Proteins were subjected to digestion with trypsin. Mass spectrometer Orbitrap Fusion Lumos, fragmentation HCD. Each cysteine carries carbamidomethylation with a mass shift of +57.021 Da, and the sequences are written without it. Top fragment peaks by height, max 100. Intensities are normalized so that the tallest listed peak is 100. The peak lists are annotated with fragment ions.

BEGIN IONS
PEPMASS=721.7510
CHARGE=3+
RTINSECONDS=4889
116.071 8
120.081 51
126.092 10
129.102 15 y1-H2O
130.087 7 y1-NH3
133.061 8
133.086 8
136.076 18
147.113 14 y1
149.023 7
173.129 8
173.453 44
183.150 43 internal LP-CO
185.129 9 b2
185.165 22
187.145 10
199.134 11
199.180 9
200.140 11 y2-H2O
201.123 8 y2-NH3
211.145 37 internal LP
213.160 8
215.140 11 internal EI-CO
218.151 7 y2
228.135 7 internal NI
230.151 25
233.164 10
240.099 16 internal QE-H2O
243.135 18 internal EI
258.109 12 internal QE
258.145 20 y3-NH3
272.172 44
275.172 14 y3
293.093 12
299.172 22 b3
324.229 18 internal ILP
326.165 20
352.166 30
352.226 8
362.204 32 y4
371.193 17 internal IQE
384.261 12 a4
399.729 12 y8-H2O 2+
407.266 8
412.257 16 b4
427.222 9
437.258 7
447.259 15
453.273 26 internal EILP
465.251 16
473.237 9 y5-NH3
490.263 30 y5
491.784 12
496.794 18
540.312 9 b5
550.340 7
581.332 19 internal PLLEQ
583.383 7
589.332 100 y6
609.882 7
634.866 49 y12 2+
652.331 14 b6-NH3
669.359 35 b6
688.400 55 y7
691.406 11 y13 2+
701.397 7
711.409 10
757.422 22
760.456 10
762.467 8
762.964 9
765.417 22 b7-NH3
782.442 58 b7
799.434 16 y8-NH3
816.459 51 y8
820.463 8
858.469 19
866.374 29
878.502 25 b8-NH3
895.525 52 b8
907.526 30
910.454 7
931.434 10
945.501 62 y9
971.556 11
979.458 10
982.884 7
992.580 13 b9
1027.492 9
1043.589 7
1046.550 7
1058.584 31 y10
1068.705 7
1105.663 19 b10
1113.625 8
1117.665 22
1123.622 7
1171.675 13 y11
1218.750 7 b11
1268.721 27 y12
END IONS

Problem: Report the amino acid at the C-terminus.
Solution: K, that is, lysine.

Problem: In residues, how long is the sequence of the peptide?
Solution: 20 residues long.

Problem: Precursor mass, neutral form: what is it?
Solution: 2162.231 Da = 3 × (m/z − 1.00728).

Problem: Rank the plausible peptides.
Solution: IANIQEILPLLEQVVQSGAK
Est. probability: 0.99
Another precursor seems to contribute: GSMFNTPPVLPIFSALQTLK [z=3] - 760.456 y7, 907.526 y8, 931.434 b9, 1117.665 y10